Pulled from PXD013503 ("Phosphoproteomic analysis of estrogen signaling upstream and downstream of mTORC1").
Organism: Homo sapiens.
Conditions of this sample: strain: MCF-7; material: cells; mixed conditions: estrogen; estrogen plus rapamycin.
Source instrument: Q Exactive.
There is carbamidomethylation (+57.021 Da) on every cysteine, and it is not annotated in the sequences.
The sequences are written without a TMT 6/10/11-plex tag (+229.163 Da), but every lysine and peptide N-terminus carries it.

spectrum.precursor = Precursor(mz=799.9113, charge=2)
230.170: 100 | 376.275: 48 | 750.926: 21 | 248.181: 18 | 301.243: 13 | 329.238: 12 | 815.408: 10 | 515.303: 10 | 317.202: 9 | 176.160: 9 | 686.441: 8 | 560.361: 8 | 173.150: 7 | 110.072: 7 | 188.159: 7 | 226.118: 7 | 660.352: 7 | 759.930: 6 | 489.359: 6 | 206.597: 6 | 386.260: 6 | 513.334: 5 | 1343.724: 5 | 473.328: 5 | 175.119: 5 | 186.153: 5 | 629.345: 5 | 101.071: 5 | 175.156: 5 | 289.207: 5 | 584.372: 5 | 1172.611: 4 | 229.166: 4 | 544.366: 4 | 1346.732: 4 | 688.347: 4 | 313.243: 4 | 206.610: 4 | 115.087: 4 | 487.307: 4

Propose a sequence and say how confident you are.
VGENADS[Phospho]QIK (99%)

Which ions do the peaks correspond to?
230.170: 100 tag ion | 376.275: 48 y1 | 750.926: 21 precursor-H3PO4^2+ | 248.181: 18 unknown | 301.243: 13 a1 | 329.238: 12 b1 | 815.408: 10 b6 | 515.303: 10 b3 | 317.202: 9 unknown | 176.160: 9 unknown | 686.441: 8 y4-H3PO4 | 560.361: 8 unknown | 173.150: 7 unknown | 110.072: 7 unknown | 188.159: 7 unknown | 226.118: 7 unknown | 660.352: 7 unknown | 759.930: 6 unknown | 489.359: 6 y2 | 206.597: 6 unknown | 386.260: 6 b2 | 513.334: 5 unknown | 1343.724: 5 unknown | 473.328: 5 unknown | 175.119: 5 unknown | 186.153: 5 unknown | 629.345: 5 b4 | 101.071: 5 Q immonium | 175.156: 5 unknown | 289.207: 5 unknown | 584.372: 5 unknown | 1172.611: 4 y9-H3PO4 | 229.166: 4 unknown | 544.366: 4 unknown | 1346.732: 4 unknown | 688.347: 4 unknown | 313.243: 4 unknown | 206.610: 4 unknown | 115.087: 4 unknown | 487.307: 4 a3

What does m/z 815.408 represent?
What appears at m/z 815.408 is b6, namely the first 6 residues (VGENAD), charge 1+.